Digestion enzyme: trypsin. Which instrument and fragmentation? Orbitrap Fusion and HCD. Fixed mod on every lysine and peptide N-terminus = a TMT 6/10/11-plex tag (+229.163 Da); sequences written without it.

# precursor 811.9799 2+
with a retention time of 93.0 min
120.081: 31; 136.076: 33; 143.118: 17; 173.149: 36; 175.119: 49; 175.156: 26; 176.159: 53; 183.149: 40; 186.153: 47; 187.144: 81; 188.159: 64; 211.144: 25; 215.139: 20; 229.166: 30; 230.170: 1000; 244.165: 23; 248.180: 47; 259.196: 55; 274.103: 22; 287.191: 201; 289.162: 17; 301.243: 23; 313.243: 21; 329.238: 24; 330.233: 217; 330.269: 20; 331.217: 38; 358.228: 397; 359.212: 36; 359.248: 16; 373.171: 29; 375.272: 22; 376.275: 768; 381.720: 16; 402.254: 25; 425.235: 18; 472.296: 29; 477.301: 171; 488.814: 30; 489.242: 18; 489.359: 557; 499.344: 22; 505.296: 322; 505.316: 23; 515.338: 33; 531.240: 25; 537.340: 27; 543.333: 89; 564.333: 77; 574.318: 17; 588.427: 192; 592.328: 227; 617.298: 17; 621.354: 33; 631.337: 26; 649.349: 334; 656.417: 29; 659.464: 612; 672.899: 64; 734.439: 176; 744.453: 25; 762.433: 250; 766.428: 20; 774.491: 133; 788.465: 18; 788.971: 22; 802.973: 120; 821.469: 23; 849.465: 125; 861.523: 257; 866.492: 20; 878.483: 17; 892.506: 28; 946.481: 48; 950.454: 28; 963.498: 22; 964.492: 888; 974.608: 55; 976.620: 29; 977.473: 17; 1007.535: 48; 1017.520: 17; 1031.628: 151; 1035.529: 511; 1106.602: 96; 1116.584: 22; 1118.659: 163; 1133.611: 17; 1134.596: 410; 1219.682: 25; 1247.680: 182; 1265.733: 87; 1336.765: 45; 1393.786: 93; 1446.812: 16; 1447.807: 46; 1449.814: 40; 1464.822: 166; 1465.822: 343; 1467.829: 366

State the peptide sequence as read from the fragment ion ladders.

The precursor sits at m/z 811.9799 with charge 2+, so the neutral mass is 1621.945 Da.

y ions: C-terminus first, starting mass water plus a proton (19.018):
y1 376.275: +357.257 = K(+229.16)
y2 489.359: +113.084 = L/I
y3 588.427: +99.068 = V
y4 659.464: +71.037 = A
y5 774.491: +115.027 = D
y6 861.523: +87.032 = S
y7 974.608: +113.085 = L/I
y8 1031.628: +57.020 = G
y9 1118.659: +87.031 = S
y10 1265.733: +147.074 = F
y11 1336.765: +71.032 = A
Subtract the last y ion from the whole peptide (MH+): 286.19 = G with the terminal +229.16

b-ion ladder, read starting at the N-terminus, from a single proton (1.007):
b1 287.191: +286.184 = G with the terminal +229.16
b2 358.228: +71.037 = A
b3 505.296: +147.068 = F
b4 592.328: +87.032 = S
b5 649.349: +57.021 = G
b6 762.433: +113.084 = L/I
b7 849.465: +87.032 = S
b8 964.492: +115.027 = D
b9 1035.529: +71.037 = A
b10 1134.596: +99.067 = V
b11 1247.680: +113.084 = L/I
Interval from the last b ion to the full peptide (MH+ less H2O): 357.26 = K(+229.16)

Match = GAFSGLSDAVLK, mass (calc.) = 1621.945 Da. Telling L from I takes more than these masses.

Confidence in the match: firm, 99%
Assignments: 120.081 -> immonium F | 230.170 -> whole tag | 259.196 -> a1 | 274.103 -> SDA internal | 287.191 -> b1 | 330.233 -> a2 | 358.228 -> b2 | 359.248 -> y1-NH3 | 373.171 -> GLSD internal | 376.275 -> y1 | 477.301 -> a3 | 489.359 -> y2 | 505.296 -> b3 | 564.333 -> a4 | 574.318 -> b4-H2O | 588.427 -> y3 | 592.328 -> b4 | 621.354 -> a5 | 631.337 -> b5-H2O | 649.349 -> b5 | 659.464 -> y4 | 734.439 -> a6 | 762.433 -> b6 | 774.491 -> y5 | 802.973 -> parent-H2O^2 | 821.469 -> a7 | 849.465 -> b7 | 861.523 -> y6 | 946.481 -> b8-H2O | 964.492 -> b8 | 974.608 -> y7 | 1007.535 -> a9 | 1017.520 -> b9-H2O | 1031.628 -> y8 | 1035.529 -> b9 | 1106.602 -> a10 | 1116.584 -> b10-H2O | 1118.659 -> y9 | 1134.596 -> b10 | 1219.682 -> a11 | 1247.680 -> b11 | 1265.733 -> y10 | 1336.765 -> y11